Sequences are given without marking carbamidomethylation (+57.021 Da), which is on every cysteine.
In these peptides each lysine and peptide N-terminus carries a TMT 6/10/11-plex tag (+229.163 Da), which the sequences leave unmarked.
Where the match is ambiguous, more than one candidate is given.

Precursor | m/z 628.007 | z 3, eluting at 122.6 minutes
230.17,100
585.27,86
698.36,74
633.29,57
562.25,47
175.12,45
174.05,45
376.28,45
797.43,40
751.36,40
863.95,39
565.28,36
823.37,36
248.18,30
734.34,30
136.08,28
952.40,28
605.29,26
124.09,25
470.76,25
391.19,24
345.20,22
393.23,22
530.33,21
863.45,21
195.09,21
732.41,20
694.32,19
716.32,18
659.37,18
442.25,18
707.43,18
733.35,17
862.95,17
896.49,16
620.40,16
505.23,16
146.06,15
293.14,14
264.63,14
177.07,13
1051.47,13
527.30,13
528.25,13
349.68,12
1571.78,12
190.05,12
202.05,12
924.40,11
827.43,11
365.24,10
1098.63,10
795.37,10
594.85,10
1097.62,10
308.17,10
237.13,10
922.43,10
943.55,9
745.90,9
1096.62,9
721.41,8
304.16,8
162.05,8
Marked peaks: 376.28 = y1+ +K, 620.40 = y3+ +PF, 707.43 = y4+ +S, 530.33 = y7++ +VPR, 594.85 = y8++ +E, 659.37 = y9++ +E, 393.23 = b1+ +Y, 565.28 = b3+ +GD, 694.32 = b4+ +E, 823.37 = b5+ +E, 922.43 = b6+ +V, 943.55 = y6-NH3+, 365.24 = a1+, 795.37 = a5+, 136.08 = Y immonium, 230.17 = intact tag
Possible peptides:
1. YGDEEVPRSPFK (99%)
Modified residues: only the fixed ones
Matched intensity: 27%
Cleavages seen: 8 of 11
Protein's organism: Homo sapiens

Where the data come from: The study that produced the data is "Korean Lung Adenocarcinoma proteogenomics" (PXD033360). Organism of origin: Homo sapiens. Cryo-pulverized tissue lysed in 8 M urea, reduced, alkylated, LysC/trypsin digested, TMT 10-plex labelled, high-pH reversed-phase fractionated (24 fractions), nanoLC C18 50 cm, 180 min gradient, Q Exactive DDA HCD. Recorded for this sample: material: lung tissue; clinical group: never-smoker lung adenocarcinoma without EGFR or ALK alteration; extract: tryptic peptides, high-pH reversed-phase fraction, global proteome; fraction: 10. Protease for the digest: trypsin. Mass spectrometer: Q Exactive. Fragmentation method: HCD.